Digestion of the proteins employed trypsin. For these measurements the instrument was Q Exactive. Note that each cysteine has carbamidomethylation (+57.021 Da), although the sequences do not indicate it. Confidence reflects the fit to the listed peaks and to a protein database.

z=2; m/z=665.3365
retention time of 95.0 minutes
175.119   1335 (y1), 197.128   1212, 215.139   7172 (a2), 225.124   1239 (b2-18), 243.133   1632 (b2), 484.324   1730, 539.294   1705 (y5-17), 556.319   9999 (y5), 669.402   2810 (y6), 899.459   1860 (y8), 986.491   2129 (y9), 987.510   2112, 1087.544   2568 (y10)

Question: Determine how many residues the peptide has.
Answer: The peptide is 12 residues long.

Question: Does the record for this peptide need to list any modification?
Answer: No reportable modification.

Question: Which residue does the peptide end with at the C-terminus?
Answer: Arginine, R.

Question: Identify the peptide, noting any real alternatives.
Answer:
  ELTSDDLPLNGR (prob. 0.99)

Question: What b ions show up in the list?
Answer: b2.

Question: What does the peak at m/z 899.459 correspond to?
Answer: m/z 899.459 is due to y8, that is, the last 8 residues (DDLPLNGR), charge 1+.

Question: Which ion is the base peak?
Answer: The annotation at m/z 556.319 is y5, which stands for the last 5 residues (PLNGR), charge 1+.